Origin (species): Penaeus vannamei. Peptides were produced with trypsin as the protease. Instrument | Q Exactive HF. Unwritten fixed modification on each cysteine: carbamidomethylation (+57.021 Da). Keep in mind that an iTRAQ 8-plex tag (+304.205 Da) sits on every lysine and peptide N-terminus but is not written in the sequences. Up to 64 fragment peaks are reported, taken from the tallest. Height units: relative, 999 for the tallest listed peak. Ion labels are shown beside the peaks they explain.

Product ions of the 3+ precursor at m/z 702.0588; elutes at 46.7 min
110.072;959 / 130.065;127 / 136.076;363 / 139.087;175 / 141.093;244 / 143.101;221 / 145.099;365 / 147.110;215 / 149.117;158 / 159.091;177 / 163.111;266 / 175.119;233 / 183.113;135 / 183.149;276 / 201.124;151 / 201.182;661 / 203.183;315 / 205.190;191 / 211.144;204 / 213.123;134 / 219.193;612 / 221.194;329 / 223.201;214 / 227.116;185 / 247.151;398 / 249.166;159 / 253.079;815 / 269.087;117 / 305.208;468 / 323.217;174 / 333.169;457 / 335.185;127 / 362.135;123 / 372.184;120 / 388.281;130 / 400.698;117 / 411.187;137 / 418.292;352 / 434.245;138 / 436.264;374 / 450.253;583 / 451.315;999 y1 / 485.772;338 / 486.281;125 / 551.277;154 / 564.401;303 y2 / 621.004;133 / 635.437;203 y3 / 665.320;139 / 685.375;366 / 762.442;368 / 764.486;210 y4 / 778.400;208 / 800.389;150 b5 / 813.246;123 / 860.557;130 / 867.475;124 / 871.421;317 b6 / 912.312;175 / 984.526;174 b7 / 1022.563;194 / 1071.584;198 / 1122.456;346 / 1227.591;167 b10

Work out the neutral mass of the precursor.
Using (m/z − 1.00728) × 3, the mass is 2103.155 Da.

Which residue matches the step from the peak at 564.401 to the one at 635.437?
The step is 71.036; alanine (A) has residue mass 71.037 and matches it.

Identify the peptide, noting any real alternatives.
1. FSGM[Oxidation]GAIAGDIEAIK | confident

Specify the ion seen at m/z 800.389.
m/z 800.389 is assigned as b5, that is, the first 5 residues (FSGMG), charge 1+.

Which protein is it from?
Dystonin (C7M84_001424, A0A423TTR8), residues 2905 to 2919.

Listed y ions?
y1, y2, y3 and y4.